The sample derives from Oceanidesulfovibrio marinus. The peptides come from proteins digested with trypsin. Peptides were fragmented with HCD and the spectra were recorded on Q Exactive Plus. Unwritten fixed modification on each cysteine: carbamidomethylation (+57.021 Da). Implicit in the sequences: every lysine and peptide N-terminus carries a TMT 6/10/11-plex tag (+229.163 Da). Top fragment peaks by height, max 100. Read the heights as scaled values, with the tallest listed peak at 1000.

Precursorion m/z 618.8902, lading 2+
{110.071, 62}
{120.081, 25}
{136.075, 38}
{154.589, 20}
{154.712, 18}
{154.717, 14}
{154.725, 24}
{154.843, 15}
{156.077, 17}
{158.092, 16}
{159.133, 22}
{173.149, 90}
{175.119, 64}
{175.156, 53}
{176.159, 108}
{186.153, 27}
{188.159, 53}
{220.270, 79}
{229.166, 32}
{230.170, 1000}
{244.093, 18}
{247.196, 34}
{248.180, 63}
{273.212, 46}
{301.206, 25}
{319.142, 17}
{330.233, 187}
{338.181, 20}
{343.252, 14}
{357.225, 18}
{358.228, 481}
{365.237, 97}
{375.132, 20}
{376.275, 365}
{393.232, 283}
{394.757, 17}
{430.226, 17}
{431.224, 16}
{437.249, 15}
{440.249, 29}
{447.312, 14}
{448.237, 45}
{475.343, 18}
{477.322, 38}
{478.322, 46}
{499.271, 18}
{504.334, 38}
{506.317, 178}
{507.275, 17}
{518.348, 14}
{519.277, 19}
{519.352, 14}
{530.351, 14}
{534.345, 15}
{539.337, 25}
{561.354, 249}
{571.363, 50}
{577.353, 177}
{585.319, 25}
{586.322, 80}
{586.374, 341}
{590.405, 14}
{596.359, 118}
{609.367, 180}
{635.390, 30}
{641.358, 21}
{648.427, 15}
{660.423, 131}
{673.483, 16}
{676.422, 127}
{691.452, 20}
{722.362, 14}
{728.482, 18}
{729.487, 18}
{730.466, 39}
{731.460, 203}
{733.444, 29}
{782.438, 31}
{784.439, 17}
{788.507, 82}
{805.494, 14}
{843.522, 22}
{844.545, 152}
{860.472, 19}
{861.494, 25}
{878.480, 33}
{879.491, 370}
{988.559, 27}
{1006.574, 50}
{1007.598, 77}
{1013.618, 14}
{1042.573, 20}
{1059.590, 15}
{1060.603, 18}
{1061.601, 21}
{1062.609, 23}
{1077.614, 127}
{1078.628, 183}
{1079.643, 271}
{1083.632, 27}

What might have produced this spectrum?
YIAVGQK (high)

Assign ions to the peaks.
y1 at 376.275; y2 at 504.334; y3 at 561.354; y4 at 660.423; y5 at 731.460; y6 at 844.545; b1 at 393.232; b2 at 506.317; b3 at 577.353; b4 at 676.422; b5 at 733.444; b6 at 861.494; a1 at 365.237; a2 at 478.322; a4 at 648.427; immonium Y at 136.075; whole tag at 230.170

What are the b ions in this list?
b1, b2, b3, b4, b5 and b6.

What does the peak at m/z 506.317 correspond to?
It is b2 at m/z 506.317: the first 2 residues (YI), charge 1+.

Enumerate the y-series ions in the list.
y1, y2, y3, y4, y5 and y6.